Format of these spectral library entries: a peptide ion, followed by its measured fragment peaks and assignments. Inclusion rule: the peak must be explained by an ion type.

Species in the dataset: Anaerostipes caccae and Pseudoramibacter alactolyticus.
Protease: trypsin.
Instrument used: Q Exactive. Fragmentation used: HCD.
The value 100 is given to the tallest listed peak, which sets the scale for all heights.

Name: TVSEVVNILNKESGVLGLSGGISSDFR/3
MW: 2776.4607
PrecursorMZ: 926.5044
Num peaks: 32
201.12 16 b2
217.08 6 internal-SE
227.18 6 internal-IL
316.15 5 internal-VSE
322.19 51 y2
399.19 11 b4-H2O
417.20 13 b4
498.25 8 b5-H2O
516.27 10 b5
524.24 8 y4
611.28 18 y5
698.88 5 b13-NH3++
724.36 8 y6
726.89 15 b14-H2O++
735.90 11 b14++
781.38 27 y7
785.43 6 b15++
824.45 8 b8-H2O
838.41 73 y8
842.46 17 b8
870.49 6 b17++
907.42 7 y9-H2O
1038.52 22 y10
1077.54 10 y11-H2O
1095.54 100 y11
1208.63 34 y12
1289.17 6 y25++
1307.70 7 y13
1326.71 14 b12
1364.73 8 y14
1452.76 11 b14-H2O
1470.77 18 b14
Confidence: 0.90

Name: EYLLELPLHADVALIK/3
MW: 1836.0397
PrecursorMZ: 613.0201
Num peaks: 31
129.10 20 y1-H2O
130.09 14 y1-NH3
136.08 40 immonium Y
147.11 27 y1
183.15 9 internal-LP-CO
199.18 21 internal-LL-CO
211.14 13 internal-LP
215.14 35 internal-LE-CO
227.18 30 internal-LL
243.13 43 internal-LE
260.20 20 y2
265.12 98 a2
275.10 14 b2-H2O
293.11 38 b2
348.20 8 internal-PLH
356.22 22 y7-H2O++
388.19 25 b3-H2O
406.20 6 b3
433.76 40 y8++
538.83 100 y10++
543.39 12 y5
595.37 41 y11++
650.89 21 y12-H2O++
658.42 10 y6
659.89 21 y12++
716.43 26 y13++
729.45 25 y7
866.51 25 y8
979.60 14 y9
1076.65 62 y10
1318.79 7 y12
Confidence: 0.99